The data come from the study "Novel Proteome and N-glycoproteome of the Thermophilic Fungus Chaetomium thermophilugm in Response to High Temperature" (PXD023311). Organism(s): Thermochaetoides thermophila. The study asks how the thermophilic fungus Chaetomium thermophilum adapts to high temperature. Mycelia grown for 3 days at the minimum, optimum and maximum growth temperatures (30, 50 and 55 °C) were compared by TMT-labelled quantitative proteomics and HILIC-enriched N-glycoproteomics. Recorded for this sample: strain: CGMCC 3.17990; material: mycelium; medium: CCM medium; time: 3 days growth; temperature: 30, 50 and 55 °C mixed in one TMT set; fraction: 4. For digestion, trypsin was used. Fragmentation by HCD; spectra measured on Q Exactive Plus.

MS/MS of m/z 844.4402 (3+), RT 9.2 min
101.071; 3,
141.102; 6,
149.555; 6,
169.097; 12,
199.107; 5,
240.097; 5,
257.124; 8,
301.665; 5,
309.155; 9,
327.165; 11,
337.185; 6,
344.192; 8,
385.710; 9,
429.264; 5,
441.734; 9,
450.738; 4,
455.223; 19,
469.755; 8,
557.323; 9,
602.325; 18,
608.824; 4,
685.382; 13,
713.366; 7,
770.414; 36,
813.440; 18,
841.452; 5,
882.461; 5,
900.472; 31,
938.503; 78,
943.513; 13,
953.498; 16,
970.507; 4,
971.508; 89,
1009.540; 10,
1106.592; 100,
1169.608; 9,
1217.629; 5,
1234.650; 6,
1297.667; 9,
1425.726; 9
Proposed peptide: [+229.1629]-AQQQQSAPTQQPAPAPAPATTGR
Chance of being right: 99%
Close rivals: none in contention
Formula: C104[13C]4H176N33[15N]O36; Calculated mass: 2530.3091 Da; Explained intensity: 93%; Bonds covered: 15 of 22; From protein: SANT SWI3, ADA2, N-coR and TFIIIB'' DNA-binding domain-containing protein (CTHT_0072500, G0SFX6); Organism: Chaetomium thermophilum; Order taken from the database: A1-Q2, P8-T9, P18-R23
Ions assigned: y6+ 602.325; y6++ 301.665; y7++ 337.185; y8+ 770.414; y8++ 385.710; y9+ 841.452; y10+ 938.503; y10++ 469.755; y11+ 1009.540; y12+ 1106.592; y13+ 1234.650; b2+ 429.264; b3+ 557.323; b4+ 685.382; b5+ 813.440; b6+ 900.472; b7+ 971.508; b9+ 1169.608; b10+ 1297.667; b11+ 1425.726; y13-NH3+ 1217.629; y13-H2O++ 608.824; b6-H2O+ 882.461; b7-H2O+ 953.498; a7+ 943.513; internal-AP-CO 141.102; internal-AP 169.097; internal-PT 199.107; internal-QQ 257.124; internal-PTQ-H2O 309.155; internal-PTQ 327.165; internal-PTQQ 455.223; Q immonium 101.071